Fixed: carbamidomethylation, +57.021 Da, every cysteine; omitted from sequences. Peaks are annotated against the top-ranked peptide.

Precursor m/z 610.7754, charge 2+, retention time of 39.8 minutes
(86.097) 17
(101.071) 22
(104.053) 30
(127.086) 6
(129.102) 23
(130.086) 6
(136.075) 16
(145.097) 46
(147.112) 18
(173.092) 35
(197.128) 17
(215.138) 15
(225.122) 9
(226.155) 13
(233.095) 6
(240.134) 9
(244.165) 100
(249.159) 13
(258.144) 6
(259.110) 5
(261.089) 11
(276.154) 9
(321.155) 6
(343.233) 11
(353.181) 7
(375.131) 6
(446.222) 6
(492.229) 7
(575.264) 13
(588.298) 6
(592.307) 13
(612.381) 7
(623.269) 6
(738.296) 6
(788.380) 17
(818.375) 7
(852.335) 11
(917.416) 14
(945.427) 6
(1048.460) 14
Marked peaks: [(104.053, "imm(M)"), (129.102, "y1-H2O"), (130.086, "y1-NH3"), (145.097, "a2"), (147.112, "y1"), (173.092, "b2"), (226.155, "y2-H2O"), (233.095, "internal-ME-CO"), (244.165, "y2"), (261.089, "internal-ME"), (375.131, "internal-MEN"), (446.222, "y4"), (575.264, "y5"), (788.380, "y7"), (917.416, "y8"), (1048.460, "y9")]
Best hit: TAMENVESDPK (confidence 0.99)
Formula: C49H81N13O21S
Bond coverage: 7 of 10
Measured neutral mass: 1219.536 Da
Residues whose order the peaks leave open: T1-A2, N5-V6, S8-D9

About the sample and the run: Organism of origin: Homo sapiens. Sample details: strain: K562; treatment: none (nuclear proteome); extract: nuclear extract, FASP digest; method: label-free, UPS2 spike-in. Method used for fragmentation: HCD.